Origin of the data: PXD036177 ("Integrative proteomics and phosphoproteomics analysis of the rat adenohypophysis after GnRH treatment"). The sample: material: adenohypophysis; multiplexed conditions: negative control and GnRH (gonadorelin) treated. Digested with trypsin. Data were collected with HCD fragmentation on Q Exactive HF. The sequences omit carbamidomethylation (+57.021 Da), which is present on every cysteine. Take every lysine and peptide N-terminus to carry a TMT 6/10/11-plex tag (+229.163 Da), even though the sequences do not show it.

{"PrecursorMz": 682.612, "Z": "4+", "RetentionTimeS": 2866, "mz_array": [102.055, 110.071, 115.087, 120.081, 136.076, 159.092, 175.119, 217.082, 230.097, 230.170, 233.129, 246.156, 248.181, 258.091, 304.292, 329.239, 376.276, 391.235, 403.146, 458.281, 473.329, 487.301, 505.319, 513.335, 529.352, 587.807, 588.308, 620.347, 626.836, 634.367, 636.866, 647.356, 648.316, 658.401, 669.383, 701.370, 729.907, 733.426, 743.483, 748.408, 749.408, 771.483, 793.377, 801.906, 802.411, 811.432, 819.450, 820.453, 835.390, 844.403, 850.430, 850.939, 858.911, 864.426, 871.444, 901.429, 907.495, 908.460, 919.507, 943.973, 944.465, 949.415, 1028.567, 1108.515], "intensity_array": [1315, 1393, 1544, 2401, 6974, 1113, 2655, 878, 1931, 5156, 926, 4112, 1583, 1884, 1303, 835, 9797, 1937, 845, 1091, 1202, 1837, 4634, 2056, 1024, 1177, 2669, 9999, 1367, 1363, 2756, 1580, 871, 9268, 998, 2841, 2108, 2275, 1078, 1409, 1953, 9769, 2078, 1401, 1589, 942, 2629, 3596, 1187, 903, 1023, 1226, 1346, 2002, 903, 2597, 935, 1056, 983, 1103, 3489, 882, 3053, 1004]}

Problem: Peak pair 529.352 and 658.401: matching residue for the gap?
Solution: The residue matching the gap of 129.049 is glutamate (E), residue mass 129.043.

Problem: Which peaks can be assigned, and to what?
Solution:
- y1 +K, 376.28
- y2 +E, 505.32
- y3 +D, 620.35
- y4 +I, 733.43
- y6 +SS, 907.50
- y13 2+, 801.91
- y14 2+ +P, 850.43
- b3 +LSV, 529.35
- b4 +E, 658.40
- b5 +I, 771.48
- b7 +PC, 1028.57
- a5, 743.48
- internal PPPV, 391.24
- internal SEAD, 403.15
- internal PCPPPV, 648.32
- imm. E, 102.06
- intact tag, 230.17
- y13 2+ isotope, 802.41
- y14 2+ isotope, 850.94

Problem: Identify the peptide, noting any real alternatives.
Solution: LSVEIPCPPPVSEADSSIDEK, firm

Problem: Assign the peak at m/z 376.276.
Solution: m/z 376.276 is assigned as y1, that is, the last residue (K), charge 1+.

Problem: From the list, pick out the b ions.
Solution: b3, b4, b5 and b7.

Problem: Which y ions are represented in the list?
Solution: y1, y2, y3, y4, y6, y13 and y14.

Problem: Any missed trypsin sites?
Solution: Missed cleavages: none.